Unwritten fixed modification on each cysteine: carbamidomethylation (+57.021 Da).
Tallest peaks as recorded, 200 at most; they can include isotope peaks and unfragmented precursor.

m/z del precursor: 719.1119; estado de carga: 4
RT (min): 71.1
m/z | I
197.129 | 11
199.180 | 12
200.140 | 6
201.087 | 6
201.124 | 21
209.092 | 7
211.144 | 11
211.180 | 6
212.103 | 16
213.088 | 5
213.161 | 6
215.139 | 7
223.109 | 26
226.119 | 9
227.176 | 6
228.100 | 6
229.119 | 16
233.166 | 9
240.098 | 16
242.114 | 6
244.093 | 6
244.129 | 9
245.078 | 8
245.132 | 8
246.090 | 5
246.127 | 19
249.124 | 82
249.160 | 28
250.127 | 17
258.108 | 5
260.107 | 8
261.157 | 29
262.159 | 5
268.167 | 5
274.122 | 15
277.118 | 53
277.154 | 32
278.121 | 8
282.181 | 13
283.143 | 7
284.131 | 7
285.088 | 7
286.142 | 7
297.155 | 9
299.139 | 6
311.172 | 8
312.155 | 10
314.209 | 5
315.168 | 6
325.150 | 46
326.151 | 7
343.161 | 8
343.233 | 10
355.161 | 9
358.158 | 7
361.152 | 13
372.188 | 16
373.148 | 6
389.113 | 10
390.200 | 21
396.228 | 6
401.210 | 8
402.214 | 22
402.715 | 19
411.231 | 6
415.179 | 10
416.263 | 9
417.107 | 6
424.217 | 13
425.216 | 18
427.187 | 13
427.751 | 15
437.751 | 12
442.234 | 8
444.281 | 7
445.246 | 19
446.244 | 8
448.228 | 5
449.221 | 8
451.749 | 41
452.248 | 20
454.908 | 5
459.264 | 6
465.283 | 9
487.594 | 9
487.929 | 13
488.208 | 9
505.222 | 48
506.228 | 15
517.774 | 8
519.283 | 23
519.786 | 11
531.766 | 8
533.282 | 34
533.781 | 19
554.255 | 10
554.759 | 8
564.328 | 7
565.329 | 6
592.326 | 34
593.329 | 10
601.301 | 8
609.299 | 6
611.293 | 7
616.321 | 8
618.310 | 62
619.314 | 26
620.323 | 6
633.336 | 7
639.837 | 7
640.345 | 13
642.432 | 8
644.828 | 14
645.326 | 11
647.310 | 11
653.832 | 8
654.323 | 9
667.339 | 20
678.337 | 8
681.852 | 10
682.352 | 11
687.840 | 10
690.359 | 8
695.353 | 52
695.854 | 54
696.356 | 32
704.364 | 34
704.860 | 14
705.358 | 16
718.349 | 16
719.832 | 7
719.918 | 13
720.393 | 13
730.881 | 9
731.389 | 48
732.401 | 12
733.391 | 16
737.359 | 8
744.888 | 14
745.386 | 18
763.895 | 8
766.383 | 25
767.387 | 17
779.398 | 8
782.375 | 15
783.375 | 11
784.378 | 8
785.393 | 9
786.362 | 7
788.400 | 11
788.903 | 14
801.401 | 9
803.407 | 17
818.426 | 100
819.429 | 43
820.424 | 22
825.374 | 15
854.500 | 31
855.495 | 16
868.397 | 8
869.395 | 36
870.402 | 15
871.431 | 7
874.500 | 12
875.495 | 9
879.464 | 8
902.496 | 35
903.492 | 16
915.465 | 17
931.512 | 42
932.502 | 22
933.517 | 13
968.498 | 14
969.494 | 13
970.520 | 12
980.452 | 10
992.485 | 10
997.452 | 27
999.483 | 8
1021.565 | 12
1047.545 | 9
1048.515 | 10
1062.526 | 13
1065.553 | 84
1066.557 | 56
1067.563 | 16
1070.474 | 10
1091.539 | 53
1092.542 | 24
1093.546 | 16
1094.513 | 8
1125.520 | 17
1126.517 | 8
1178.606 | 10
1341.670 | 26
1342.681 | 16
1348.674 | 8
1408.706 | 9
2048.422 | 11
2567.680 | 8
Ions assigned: 261.157 [y2], 390.200 [y3], 505.222 [y4], 618.310 [y5], 818.426 [y7], 931.512 [y8], 1091.539 [y9], 1348.674 [y12], 277.118 [b2], 731.389 [b6], 1178.606 [b10], 1341.670 [b11], 244.129 [y2-NH3], 372.188 [y3-H2O], 488.208 [y4-NH3], 801.401 [y7-NH3], 401.210 [y7-NH3++], 1062.526 [b9-NH3], 531.766 [b9-NH3++], 249.124 [a2], 242.114 [int PSG], 311.172 [int PNV], 314.209 [int LSL], 343.161 [int PSGT], 361.152 [int TVC], 442.234 [int PSGTV], 448.228 [int HPNV], 592.326 [int PPLFH], 250.127 [a2 13C], 262.159 [y2 13C], 278.121 [b2 13C], 506.228 [y4 13C], 593.329 [int PPLFH 13C], 619.314 [y5 13C], 620.323 [y5 13C2], 819.429 [y7 13C], 1092.542 [y9 13C], 1093.546 [y9 13C2], 1342.681 [b11 13C]
Candidates:
1. FEPPLFHPNVYPSGTVCLSLLDENK 90%
Modified residues: only the fixed ones
Monoisotopic mass: 2872.4106 Da
Precursor mass error: +2.8 ppm
Intensity explained: 29%
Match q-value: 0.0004
Measured neutral mass: 2872.418 Da

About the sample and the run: The digest was prepared with trypsin. Fragmented by HCD.